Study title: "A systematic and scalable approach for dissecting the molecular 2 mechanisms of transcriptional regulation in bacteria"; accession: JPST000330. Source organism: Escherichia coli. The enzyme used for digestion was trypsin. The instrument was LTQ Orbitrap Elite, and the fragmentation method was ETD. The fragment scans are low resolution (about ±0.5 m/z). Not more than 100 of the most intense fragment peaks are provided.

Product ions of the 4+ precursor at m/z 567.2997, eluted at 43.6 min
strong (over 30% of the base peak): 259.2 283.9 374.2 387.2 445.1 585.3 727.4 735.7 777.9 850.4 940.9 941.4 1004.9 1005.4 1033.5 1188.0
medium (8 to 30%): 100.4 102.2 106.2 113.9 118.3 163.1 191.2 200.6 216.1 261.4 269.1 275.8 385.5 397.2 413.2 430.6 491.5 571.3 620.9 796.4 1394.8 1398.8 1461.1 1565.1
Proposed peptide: ADGINPEELLGNSSAAAPRAGKK - 90%
Calculated mass: 2265.1713 Da; Matched intensity: 32%; Precursor neutral mass: 2265.170 Da; Stretches of unproven order: A1-I4, N5-P6, E8-G11, N12-R19, A20-G21
Labelled peaks: 259.2 = z2; 374.2 = c4; 387.2 = z4; 571.3 = z12(2+); 585.3 = c6; 727.4 = y7 or z22(3+); 777.9 = z16(2+); 941.4 = c19(2+); 1004.9 = c21(2+)